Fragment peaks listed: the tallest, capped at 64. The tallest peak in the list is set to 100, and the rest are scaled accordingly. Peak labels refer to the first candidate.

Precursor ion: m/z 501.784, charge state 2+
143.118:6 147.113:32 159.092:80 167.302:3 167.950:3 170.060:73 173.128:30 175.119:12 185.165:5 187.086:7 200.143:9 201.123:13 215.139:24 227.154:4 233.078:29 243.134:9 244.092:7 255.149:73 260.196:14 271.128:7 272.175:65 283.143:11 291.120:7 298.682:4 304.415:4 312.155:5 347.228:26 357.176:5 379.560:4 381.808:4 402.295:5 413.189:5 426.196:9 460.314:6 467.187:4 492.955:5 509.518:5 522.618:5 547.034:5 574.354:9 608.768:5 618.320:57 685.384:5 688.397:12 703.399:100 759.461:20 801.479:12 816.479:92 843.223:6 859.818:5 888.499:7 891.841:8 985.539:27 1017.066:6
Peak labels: y1 at 147.113, y2 at 260.196, y3 at 347.228, y4 at 460.314, y5 at 574.354, y6 at 703.399, y7 at 816.479, y6-H2O at 685.384, a2 at 272.175, int(IS-CO) at 173.128, int(IS) at 201.123, int(LE-CO) at 215.139, int(LE) at 243.134, int(EN) at 244.092, int(LEN) at 357.176, immonium W at 159.092
Peptide: WLENISLK
P(correct): 99%
Could also be: none found
Formula: C47H75N11O13; Share of listed intensity explained: 52%; Cleavages seen: 7 of 7; Species: Mus musculus; Neutral mass: 1001.553 Da; Order not shown by the fragments: none

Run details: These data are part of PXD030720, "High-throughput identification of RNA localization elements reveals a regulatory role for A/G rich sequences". This one is from Mus musculus. The sample: material: RNA pull-down eluate from differentiated neuronal cell lysate; extract: desthiobiotinylated RNA affinity purification. enzyme=trypsin. Instrument = Q Exactive HF. Multiply charged fragments may be listed at their singly charged m/z, since the data were charge-deconvoluted.